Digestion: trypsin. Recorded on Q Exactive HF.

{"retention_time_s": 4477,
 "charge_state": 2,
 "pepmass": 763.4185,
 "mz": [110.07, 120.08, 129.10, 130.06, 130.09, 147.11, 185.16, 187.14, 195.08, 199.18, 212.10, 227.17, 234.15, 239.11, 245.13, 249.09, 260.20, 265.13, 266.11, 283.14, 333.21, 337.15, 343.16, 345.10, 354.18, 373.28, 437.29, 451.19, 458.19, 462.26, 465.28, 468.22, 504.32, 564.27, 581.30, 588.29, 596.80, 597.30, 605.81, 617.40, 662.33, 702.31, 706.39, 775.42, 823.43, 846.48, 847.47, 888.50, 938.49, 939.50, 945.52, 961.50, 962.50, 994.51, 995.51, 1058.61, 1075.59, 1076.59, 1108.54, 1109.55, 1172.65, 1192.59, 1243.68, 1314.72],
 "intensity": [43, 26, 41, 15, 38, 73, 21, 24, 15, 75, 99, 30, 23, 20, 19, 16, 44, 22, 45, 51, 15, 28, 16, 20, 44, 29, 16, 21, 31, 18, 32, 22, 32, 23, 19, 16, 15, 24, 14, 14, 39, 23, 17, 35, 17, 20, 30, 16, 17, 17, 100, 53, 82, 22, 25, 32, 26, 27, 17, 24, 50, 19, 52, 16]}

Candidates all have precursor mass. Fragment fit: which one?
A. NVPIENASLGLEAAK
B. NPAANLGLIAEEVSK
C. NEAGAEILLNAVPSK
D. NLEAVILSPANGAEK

B, NPAANLGLIAEEVSK.

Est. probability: 0.99
Peak identities: 147.11 y1, 234.15 y2, 333.21 y3, 462.26 y4, 662.33 y6, 775.42 y7, 888.50 y8, 945.52 y9, 1058.61 y10, 1172.65 y11, 1243.68 y12, 1314.72 y13, 706.39 y14++, 212.10 b2, 283.14 b3, 354.18 b4, 468.22 b5, 581.30 b6, 129.10 y1-H2O, 130.09 y1-NH3, 195.08 b2-NH3, 265.13 b3-H2O, 266.11 b3-NH3, 337.15 b4-NH3, 451.19 b5-NH3, 564.27 b6-NH3, 846.48 b9-H2O, 199.18 internal LI-CO, 227.17 internal LI